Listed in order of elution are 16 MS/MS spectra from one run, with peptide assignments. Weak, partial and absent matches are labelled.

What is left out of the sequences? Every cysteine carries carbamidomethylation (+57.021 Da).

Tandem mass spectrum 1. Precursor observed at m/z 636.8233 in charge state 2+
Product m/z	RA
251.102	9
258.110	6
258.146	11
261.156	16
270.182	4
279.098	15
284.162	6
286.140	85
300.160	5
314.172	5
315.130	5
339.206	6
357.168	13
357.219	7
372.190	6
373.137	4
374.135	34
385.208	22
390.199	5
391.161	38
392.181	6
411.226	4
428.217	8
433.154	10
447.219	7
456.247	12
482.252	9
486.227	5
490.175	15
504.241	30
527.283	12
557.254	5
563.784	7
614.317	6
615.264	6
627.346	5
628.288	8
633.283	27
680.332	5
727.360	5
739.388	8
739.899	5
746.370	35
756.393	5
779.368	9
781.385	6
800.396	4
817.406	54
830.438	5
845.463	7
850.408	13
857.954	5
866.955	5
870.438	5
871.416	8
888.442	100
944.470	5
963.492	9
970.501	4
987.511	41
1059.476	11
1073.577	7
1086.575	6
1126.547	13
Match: ADVVAALEGGEKN
P(correct): 99%
Monoisotopic mass: 1271.6357 Da
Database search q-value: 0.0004
Peptide ends: one end was not made by the enzyme
Peak assignments: {"258.15": "a3", "261.16": "y2", "270.18": "internal-VVA", "286.14": "b3", "314.17": "internal-DVV", "372.19": "y3-H2O", "373.14": "internal-EGGE", "385.21": "b4", "390.20": "y3", "447.22": "y4", "456.25": "b5", "486.23": "y5-H2O", "504.24": "y5", "527.28": "b6", "633.28": "y6", "746.37": "y7", "817.41": "y8", "870.44": "y9-H2O", "871.42": "y9-NH3", "888.44": "y9", "987.51": "y10", "1086.58": "y11"}

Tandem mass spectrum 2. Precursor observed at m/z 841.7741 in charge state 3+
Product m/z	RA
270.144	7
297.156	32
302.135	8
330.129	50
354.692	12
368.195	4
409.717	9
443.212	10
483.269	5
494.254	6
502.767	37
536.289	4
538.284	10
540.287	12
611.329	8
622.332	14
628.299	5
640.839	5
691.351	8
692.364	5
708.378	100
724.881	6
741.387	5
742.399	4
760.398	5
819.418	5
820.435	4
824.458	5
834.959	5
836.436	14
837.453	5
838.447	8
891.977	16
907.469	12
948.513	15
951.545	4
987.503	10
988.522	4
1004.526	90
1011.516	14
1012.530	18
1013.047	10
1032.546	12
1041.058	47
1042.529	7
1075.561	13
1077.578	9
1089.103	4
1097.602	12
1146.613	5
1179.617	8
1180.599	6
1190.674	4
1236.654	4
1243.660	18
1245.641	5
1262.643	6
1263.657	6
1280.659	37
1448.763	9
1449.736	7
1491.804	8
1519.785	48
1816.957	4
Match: DDVLGQLNRPATPAAPAQPAGPRPN
P(correct): 99%
Monoisotopic mass: 2522.2990 Da
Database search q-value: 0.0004
Protein's organism: Myxococcus xanthus
Peptide ends: one end was not made by the enzyme
Peak assignments: {"270.14": "internal-PAT", "297.16": "internal-PAQ", "302.14": "a3", "330.13": "b3", "354.69": "y7++", "368.20": "internal-APAQ", "443.21": "b4", "483.27": "y4", "494.25": "y10-NH3++", "502.77": "y10++", "538.28": "y11++", "540.29": "y5", "611.33": "y6", "622.33": "y13++", "628.30": "b6", "640.84": "b12++", "691.35": "y7-NH3", "708.38": "y7", "724.88": "b14++", "741.39": "b7", "760.40": "b15++", "819.42": "y8-NH3", "834.96": "y17++", "836.44": "y8", "891.98": "y18++", "907.47": "y9", "948.51": "y19++", "987.50": "y10-NH3", "1004.53": "y10", "1011.52": "b9", "1012.53": "y20++", "1032.55": "y21-NH3++", "1041.06": "y21++", "1075.56": "y11", "1089.10": "y22-NH3++", "1097.60": "y22++", "1146.61": "y12", "1179.62": "b11", "1243.66": "y13", "1262.64": "b12-H2O", "1263.66": "b12-NH3", "1280.66": "b12", "1448.76": "b14", "1519.79": "b15"}

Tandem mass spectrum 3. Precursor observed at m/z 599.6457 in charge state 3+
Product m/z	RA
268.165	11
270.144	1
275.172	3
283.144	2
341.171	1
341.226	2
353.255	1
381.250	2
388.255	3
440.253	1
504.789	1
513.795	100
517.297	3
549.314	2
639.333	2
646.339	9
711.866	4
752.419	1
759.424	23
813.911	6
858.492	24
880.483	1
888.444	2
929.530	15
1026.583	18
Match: GLGFGAK(bio)ITHREER
P(correct): 30%
Peak assignments: {"639.33": "y8-NH3++", "711.87": "y10++", "813.91": "y12++"}

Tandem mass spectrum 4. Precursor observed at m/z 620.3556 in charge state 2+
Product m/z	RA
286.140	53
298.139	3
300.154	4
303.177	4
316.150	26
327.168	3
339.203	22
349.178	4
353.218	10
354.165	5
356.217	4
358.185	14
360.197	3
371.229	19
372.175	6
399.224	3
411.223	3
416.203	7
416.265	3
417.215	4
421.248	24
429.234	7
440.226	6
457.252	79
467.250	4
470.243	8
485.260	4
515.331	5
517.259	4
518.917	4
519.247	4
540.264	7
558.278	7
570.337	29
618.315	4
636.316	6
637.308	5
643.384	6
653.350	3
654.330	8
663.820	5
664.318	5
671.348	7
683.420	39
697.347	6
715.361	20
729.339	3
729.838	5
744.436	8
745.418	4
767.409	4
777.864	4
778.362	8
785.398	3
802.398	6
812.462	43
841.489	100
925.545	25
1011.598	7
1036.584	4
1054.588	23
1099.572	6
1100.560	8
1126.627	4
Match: LDGLPTQVLAGR
P(correct): 99%
Monoisotopic mass: 1238.6983 Da
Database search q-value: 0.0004
Peptide ends: one end was not made by the enzyme
Peak assignments: {"286.14": "b3", "303.18": "y3", "327.17": "internal-PTQ", "371.23": "a4", "399.22": "b4", "416.27": "y4", "421.25": "y8++", "515.33": "y5", "643.38": "y6", "744.44": "y7", "841.49": "y8", "1011.60": "y10", "1126.63": "y11"}

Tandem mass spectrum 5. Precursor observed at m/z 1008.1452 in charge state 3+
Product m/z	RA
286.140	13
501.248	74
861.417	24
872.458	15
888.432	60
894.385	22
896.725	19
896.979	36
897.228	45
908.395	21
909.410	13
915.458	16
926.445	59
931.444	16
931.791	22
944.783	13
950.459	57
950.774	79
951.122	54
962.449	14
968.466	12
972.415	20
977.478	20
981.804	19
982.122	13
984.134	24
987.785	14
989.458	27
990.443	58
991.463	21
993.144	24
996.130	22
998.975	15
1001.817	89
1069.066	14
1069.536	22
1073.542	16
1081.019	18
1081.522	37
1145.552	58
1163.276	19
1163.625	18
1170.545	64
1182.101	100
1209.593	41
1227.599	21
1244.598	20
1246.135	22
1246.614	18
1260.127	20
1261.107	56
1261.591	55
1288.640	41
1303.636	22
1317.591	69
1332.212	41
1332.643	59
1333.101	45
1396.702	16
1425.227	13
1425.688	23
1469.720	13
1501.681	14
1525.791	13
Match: ATGESGTKEFTVVCRIDTPNELDYYR selected as M+1
P(correct): 90%
Monoisotopic mass: 3020.4186 Da
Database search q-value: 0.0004
Protein's organism: Myxococcus xanthus
Peak assignments: {"501.25": "y3", "926.45": "b17++", "931.44": "y23+++", "950.46": "y24+++", "968.47": "b18-NH3++", "984.13": "y25+++", "990.44": "b10-H2O", "998.98": "y16-NH3++", "1001.82": "precursor-H2O+++", "1081.02": "y17++", "1081.52": "y17++ 13C", "1145.55": "y18++", "1170.55": "y9", "1209.59": "y19++", "1260.13": "y20++", "1261.11": "b23++", "1288.64": "y21++"}

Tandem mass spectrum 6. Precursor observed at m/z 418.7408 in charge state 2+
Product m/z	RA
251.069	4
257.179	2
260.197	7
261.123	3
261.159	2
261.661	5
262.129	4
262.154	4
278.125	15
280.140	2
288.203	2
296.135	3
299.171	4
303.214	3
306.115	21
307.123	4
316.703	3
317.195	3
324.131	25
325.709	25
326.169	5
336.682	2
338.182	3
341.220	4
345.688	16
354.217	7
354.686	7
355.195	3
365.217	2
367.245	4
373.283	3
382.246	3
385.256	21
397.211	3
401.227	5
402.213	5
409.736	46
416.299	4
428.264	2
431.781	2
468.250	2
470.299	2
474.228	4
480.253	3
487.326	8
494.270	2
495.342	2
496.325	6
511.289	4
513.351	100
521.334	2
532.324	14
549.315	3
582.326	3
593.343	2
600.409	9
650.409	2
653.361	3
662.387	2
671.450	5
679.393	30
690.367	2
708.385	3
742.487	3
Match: EGHPLRK
P(correct): 99%
Monoisotopic mass: 835.4664 Da
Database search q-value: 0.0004
Protein's organism: Myxococcus xanthus
Peptide ends: one end was not made by the enzyme
Peak assignments: {"257.18": "y4++", "296.14": "a3", "303.21": "y2", "317.20": "y5-NH3++", "324.13": "b3", "325.71": "y5++", "336.68": "b6-H2O++", "345.69": "b6++", "354.22": "y6++", "367.25": "internal-PLR", "409.74": "precursor-H2O++", "416.30": "y3", "495.34": "y4-H2O", "496.33": "y4-NH3", "513.35": "y4", "650.41": "y5", "690.37": "b6"}

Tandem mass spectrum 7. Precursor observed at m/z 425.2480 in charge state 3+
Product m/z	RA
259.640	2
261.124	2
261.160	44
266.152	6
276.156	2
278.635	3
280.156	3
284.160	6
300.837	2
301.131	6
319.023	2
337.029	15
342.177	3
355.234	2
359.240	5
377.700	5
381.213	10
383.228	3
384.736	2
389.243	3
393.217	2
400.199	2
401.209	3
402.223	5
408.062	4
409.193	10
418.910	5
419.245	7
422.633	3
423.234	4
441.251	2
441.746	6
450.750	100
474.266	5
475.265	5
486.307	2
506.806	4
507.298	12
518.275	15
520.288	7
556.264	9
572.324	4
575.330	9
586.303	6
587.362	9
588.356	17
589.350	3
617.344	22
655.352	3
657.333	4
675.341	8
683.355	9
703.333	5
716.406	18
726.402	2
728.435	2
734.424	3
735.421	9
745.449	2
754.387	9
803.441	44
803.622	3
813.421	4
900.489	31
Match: LFLPSVVHYAK
P(correct): 99%
Monoisotopic mass: 1272.7230 Da
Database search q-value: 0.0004
Protein's organism: Myxococcus xanthus
Peptide ends: one end was not made by the enzyme
Peak assignments: {"259.64": "y4++", "261.16": "b2", "266.15": "internal-PSV-H2O", "284.16": "internal-PSV", "300.84": "y8+++", "301.13": "internal-HY", "381.21": "y3", "383.23": "internal-PSVV", "393.22": "y7-H2O++", "400.20": "internal-VHY", "402.22": "y7++", "419.25": "precursor-H2O+++", "423.23": "internal-SVVH", "441.75": "y8-H2O++", "450.75": "y8++", "507.30": "y9++", "518.28": "y4", "520.29": "internal-PSVVH", "617.34": "y5", "683.36": "internal-PSVVHY", "716.41": "y6", "803.44": "y7", "900.49": "y8"}

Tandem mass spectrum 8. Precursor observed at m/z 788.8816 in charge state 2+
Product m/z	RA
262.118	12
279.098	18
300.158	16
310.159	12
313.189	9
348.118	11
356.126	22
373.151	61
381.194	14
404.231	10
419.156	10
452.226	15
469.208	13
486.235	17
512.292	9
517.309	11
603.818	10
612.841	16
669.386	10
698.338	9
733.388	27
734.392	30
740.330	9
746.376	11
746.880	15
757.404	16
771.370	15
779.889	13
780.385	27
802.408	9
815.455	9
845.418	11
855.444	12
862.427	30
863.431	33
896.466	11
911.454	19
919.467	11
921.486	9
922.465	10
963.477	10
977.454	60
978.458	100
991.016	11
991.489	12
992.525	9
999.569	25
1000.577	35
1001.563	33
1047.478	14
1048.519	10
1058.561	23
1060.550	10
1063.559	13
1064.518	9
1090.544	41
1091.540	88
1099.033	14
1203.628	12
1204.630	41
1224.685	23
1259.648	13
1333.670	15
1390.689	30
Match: WGELLDESESALAR selected as M+1
P(correct): 90%
Monoisotopic mass: 1574.7577 Da
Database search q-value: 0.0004
Protein's organism: Myxococcus xanthus
Peak assignments: {"300.16": "internal-GEL", "373.15": "b3", "486.24": "b4", "517.31": "y5", "733.39": "y7", "734.39": "y7 13C", "862.43": "y8", "863.43": "y8 13C", "977.45": "y9", "978.46": "y9 13C", "1090.54": "y10", "1091.54": "y10 13C", "1203.63": "y11", "1204.63": "y11 13C"}

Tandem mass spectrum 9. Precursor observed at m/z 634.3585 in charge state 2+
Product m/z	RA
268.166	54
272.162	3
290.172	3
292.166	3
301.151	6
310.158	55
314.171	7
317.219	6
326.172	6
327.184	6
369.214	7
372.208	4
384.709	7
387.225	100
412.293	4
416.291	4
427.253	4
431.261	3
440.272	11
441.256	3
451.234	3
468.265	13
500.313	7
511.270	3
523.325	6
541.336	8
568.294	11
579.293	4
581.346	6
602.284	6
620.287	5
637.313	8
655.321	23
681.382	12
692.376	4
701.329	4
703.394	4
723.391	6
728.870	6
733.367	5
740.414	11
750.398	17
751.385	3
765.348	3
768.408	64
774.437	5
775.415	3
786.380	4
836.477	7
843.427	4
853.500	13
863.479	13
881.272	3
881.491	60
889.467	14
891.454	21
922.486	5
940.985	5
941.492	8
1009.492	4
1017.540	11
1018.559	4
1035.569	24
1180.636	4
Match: ISGGVK(bio)IPGIT
P(correct): 40%
Peak assignments: {"268.17": "internal-IPG", "272.16": "y3-H2O", "290.17": "y3", "301.15": "internal-SGGV", "369.21": "y4-H2O", "384.71": "b6++", "387.23": "y4", "440.27": "internal-K(bio)I-CO", "468.27": "internal-K(bio)I", "500.31": "y5", "511.27": "internal-GVK(bio)", "568.29": "internal-GGVK(bio)", "740.41": "a6", "750.40": "b6-H2O", "751.39": "b6-NH3", "768.41": "b6", "836.48": "y6-H2O", "853.50": "a7", "863.48": "b7-H2O", "881.49": "b7", "1035.57": "b9"}

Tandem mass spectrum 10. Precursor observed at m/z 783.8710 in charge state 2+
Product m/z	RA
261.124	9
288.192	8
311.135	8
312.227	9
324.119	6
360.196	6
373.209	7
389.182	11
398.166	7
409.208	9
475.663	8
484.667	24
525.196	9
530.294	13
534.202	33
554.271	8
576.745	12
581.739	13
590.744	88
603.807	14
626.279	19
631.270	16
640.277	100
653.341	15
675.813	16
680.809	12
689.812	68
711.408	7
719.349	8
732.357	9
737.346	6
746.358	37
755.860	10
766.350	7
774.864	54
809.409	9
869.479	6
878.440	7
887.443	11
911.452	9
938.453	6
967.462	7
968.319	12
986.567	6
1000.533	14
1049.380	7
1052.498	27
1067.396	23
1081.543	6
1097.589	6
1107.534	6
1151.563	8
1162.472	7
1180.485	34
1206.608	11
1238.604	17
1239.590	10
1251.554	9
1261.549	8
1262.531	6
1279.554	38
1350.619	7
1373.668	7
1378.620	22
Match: EAQSVNEGDVLVVLG and a calcium ion in place of two protons (+37.947 Da), position not fixed by the fragments
P(correct): 90%
Protein's organism: Myxococcus xanthus
Peak assignments: {"288.19": "y3", "311.14": "b3-H2O", "312.23": "internal-VLV", "398.17": "b4-H2O", "774.86": "precursor-H2O++", "809.41": "y8", "938.45": "y9", "968.32": "b9", "1049.38": "b10-H2O", "1052.50": "y10", "1067.40": "b10", "1151.56": "y11", "1162.47": "b11-H2O", "1180.49": "b11", "1238.60": "y12", "1251.55": "a12", "1261.55": "b12-H2O", "1262.53": "b12-NH3", "1279.55": "b12", "1350.62": "a13", "1378.62": "b13"}

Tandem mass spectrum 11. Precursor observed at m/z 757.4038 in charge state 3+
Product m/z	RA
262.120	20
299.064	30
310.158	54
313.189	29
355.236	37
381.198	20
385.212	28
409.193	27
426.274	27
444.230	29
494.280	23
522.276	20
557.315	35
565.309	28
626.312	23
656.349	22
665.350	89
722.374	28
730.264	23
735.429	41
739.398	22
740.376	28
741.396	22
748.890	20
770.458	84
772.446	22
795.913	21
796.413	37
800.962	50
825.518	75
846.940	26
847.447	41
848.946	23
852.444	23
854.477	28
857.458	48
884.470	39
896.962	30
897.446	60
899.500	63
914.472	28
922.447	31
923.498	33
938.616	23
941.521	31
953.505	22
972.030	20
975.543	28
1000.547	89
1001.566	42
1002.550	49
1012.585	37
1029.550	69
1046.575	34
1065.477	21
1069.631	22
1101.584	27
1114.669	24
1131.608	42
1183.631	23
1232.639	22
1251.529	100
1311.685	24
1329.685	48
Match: IAIQMPSLSPTMTEGK(bio)IVK
P(correct): 90%
Monoisotopic mass: 2269.1884 Da
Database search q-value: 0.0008
Peak assignments: {"313.19": "internal-AIQ", "385.21": "internal-PSLS", "426.27": "b4", "444.23": "internal-AIQM", "557.32": "b5", "656.35": "y10-H2O++", "665.35": "y10++", "741.40": "b7", "770.46": "y5", "848.95": "y14-NH3++", "854.48": "b8", "857.46": "y14++", "899.50": "y6", "914.47": "y15-NH3++", "923.50": "b9-H2O", "941.52": "b9", "1000.55": "y7", "1131.61": "y8", "1232.64": "y9", "1311.69": "y10-H2O", "1329.69": "y10"}

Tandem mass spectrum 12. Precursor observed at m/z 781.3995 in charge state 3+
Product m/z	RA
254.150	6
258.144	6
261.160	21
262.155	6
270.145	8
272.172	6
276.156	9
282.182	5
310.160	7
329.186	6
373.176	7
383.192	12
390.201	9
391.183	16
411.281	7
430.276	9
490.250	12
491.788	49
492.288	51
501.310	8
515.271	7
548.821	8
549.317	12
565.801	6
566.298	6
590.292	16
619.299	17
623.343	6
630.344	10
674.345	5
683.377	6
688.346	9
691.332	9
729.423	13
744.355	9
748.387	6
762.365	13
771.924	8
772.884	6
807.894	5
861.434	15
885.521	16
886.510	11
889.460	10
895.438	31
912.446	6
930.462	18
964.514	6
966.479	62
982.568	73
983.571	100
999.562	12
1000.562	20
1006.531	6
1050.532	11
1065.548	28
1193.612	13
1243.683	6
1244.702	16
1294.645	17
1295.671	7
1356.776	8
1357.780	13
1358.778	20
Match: FLEAETAVSVTQVALYEVDEK selected as M+1
P(correct): 99%
Monoisotopic mass: 2340.1737 Da
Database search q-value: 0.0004
Peak assignments: {"258.14": "y2-H2O", "261.16": "b2", "276.16": "y2", "373.18": "y3-H2O", "390.20": "b3", "391.18": "y3", "490.25": "y4", "590.29": "b5", "619.30": "y5", "691.33": "b6", "744.36": "b7-H2O", "762.37": "b7", "861.43": "b8", "895.44": "y7", "930.46": "b9-H2O", "966.48": "y8", "1065.55": "y9", "1193.61": "y10", "1294.65": "y11"}

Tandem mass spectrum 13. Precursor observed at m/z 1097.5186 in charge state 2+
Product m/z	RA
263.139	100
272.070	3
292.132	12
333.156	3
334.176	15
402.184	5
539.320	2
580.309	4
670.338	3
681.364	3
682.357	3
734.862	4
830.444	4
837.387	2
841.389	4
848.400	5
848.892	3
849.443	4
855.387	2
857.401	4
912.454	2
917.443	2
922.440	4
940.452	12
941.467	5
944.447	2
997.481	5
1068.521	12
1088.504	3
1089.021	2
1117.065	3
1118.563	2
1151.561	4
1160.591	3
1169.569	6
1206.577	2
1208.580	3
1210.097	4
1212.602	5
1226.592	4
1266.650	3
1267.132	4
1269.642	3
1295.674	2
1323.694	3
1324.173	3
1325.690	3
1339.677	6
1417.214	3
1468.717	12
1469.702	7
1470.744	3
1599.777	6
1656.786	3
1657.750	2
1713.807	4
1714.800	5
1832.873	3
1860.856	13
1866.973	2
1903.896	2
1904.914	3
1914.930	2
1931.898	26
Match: LTDHLTCVGATGLEMGGFAPF
P(correct): 99%
Monoisotopic mass: 2193.0235 Da
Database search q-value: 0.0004
Protein's organism: Myxococcus xanthus
Peptide ends: one end was not made by the enzyme
Peak assignments: {"263.14": "y2", "333.16": "internal-GGFA", "334.18": "y3", "580.31": "b5", "670.34": "b13++", "681.36": "b6", "734.86": "b14++", "841.39": "b7", "848.40": "b17-H2O++", "855.39": "y8", "857.40": "b17++", "922.44": "b8-H2O", "940.45": "b8", "997.48": "b9", "1068.52": "b10", "1088.50": "precursor-H2O++", "1089.02": "precursor-NH3++", "1151.56": "b11-H2O", "1169.57": "b11", "1208.58": "b12-H2O", "1226.59": "b12", "1339.68": "b13", "1468.72": "b14", "1599.78": "b15", "1656.79": "b16", "1713.81": "b17", "1714.80": "b17 13C", "1832.87": "a18", "1860.86": "b18", "1931.90": "b19"}

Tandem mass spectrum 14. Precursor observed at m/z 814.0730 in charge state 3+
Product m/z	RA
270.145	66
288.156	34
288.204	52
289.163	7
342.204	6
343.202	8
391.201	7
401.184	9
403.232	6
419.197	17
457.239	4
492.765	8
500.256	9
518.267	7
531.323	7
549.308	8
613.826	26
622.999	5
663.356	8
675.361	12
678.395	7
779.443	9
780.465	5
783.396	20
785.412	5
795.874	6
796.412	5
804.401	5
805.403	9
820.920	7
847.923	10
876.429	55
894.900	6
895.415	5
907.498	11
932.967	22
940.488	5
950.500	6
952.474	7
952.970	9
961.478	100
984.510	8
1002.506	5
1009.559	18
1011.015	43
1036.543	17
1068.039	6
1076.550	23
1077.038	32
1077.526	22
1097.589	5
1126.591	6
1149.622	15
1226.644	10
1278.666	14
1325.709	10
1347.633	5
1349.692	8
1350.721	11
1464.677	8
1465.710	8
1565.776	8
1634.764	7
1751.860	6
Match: TSVMVGLGETDAELEQTFKDLR selected as M+1
P(correct): 99%
Monoisotopic mass: 2438.1999 Da
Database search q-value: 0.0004
Protein's organism: Myxococcus xanthus
Peak assignments: {"270.15": "b3-H2O", "288.16": "b3", "288.20": "y2", "391.20": "a4", "401.18": "b4-H2O", "403.23": "y3", "419.20": "b4", "500.26": "b5-H2O", "518.27": "b5", "531.32": "y4", "675.36": "y11++", "678.40": "y5", "779.44": "y6", "783.40": "y13++", "847.92": "y14++", "876.43": "y15++", "907.50": "y7", "932.97": "y16++", "952.47": "y17-H2O++", "952.97": "y17-NH3++", "961.48": "y17++", "1002.51": "y18-NH3++", "1011.02": "y18++", "1036.54": "y8", "1068.04": "y19-NH3++", "1076.55": "y19++", "1149.62": "y9", "1278.67": "y10", "1349.69": "y11", "1565.78": "y13", "1751.86": "y15"}

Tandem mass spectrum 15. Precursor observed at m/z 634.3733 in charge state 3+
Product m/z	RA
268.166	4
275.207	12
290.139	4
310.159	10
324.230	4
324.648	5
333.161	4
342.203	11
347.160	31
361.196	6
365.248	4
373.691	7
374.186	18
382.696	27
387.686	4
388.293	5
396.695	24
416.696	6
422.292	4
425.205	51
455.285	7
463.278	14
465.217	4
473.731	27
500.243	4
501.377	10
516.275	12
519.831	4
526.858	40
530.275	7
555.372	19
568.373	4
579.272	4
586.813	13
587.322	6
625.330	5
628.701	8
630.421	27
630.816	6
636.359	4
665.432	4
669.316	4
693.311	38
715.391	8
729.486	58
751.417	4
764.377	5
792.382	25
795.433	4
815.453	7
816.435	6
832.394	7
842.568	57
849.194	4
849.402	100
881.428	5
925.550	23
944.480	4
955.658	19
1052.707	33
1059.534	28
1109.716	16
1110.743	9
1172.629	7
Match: HSK(bio)NVGPLLVELLKK
P(correct): 80%
Peak assignments: {"268.17": "internal-GPL", "275.21": "y2", "290.14": "b3++", "324.23": "internal-PLL", "342.20": "internal-LVE", "347.16": "b4++", "365.25": "y6++", "387.69": "b5-H2O++", "388.29": "y3", "396.70": "b5++", "416.70": "b6-NH3++", "425.21": "b6++", "455.29": "internal-LLVE", "465.22": "b7-NH3++", "473.73": "b7++", "501.38": "y4", "526.86": "y9++", "530.28": "b8++", "555.37": "y10++", "579.27": "b3", "586.81": "b9++", "628.70": "precursor-NH3+++", "630.42": "y5", "636.36": "b10++", "693.31": "b4", "729.49": "y6", "792.38": "b5", "842.57": "y7", "849.40": "b6", "955.66": "y8", "1052.71": "y9", "1059.53": "b8", "1109.72": "y10", "1172.63": "b9"}

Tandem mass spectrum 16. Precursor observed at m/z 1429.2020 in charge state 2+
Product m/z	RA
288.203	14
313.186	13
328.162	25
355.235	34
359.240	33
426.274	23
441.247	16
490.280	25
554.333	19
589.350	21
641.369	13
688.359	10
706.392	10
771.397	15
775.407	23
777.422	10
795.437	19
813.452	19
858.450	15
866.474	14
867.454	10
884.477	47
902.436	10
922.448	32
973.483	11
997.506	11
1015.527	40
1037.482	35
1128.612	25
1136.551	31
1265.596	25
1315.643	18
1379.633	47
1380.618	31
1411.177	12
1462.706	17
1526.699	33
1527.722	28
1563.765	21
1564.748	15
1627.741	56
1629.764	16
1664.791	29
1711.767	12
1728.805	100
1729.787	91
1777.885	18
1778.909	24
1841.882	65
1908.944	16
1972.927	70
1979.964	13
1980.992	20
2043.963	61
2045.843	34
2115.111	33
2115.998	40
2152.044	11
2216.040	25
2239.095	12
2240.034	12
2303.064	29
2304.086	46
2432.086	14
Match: LIQAQSTAAMLTTFNEVDM(ox)GEVMALR selected as M+1
P(correct): 99%
Monoisotopic mass: 2855.3867 Da
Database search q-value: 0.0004
Peak assignments: {"288.20": "y2", "313.19": "internal-IQA", "328.16": "internal-QAQ", "355.24": "b3", "359.24": "y3", "426.27": "b4", "441.25": "internal-IQAQ", "490.28": "y4", "554.33": "b5", "589.35": "y5", "641.37": "b6", "775.41": "y7", "795.44": "b8-H2O", "813.45": "b8", "858.45": "y8-CH4SO", "866.47": "b9-H2O", "867.45": "b9-NH3", "884.48": "b9", "922.45": "y8", "973.48": "y9-CH4SO", "997.51": "b10-H2O", "1015.53": "b10", "1037.48": "y9", "1128.61": "b11", "1136.55": "y10", "1265.60": "y11", "1315.64": "y12-CH4SO", "1379.63": "y12", "1462.71": "y13-CH4SO", "1526.70": "y13", "1627.74": "y14", "1664.79": "y15-CH4SO", "1711.77": "y15-NH3", "1728.81": "y15", "1777.89": "y16-CH4SO", "1841.88": "y16", "1972.93": "y17", "1979.96": "y18-CH4SO", "2043.96": "y18", "2152.04": "y20-CH4SO", "2216.04": "y20", "2303.06": "y21", "2304.09": "y21 13C"}

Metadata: The sample material stems from Myxococcus xanthus. Cells with biotin 100 µM and cephalexin 35 µg/ml for 4 h; RIPA lysis, streptavidin bead enrichment, on-bead trypsin digest, C18 desalting; nanoLC C18 40 min gradient, Orbitrap Exploris 480, data-dependent acquisition. Sample conditions: material: cells; treatment: biotin 100 µM and cephalexin 35 µg/ml; time: 4 h; medium: 1% CTT liquid medium; extract: streptavidin enrichment of biotinylated proteins, on-bead tryptic digest. Enzymatic digestion was performed using trypsin. Note that the data were acquired on Orbitrap Exploris 480 with HCD fragmentation.